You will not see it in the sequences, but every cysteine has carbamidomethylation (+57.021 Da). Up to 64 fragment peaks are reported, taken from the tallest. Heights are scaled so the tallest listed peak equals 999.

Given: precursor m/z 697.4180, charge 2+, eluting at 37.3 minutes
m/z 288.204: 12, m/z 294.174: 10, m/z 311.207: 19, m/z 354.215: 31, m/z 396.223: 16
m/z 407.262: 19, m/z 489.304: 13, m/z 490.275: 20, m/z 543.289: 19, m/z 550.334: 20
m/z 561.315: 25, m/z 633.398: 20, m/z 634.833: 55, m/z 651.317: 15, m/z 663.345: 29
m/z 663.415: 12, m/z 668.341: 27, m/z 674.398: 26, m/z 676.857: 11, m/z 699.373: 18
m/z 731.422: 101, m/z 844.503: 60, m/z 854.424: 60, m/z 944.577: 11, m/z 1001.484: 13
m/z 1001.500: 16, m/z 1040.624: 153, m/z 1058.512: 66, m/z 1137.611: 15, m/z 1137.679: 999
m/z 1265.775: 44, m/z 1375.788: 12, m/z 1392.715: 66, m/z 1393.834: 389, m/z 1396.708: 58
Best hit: AGKPPVLGLAFPAR (0.99)
PTMs: none
Matched intensity: 77%
Bond coverage: 8 of 13
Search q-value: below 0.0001
Source protein: FtsZ-localized protein C (fzlC, A0A0H3C3S1)
Fragment annotation: 490.275: y4, 561.315: y5, 674.398: y6, 731.422: y7, 844.503: y8, 1040.624: y10, 1137.679: y11, 1265.775: y12, 633.398: y12 2+, 354.215: b4, 550.334: b6, 663.415: b7, 1393.834: precursor

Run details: Sample from Caulobacter vibrioides NA1000. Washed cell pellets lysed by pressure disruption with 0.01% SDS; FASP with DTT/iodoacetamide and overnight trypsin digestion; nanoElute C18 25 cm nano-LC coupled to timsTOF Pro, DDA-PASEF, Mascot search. Experimental condition: strain: NA1000; material: whole cells. Proteins were cut into peptides with trypsin. Instrument for these spectra: timsTOF Pro.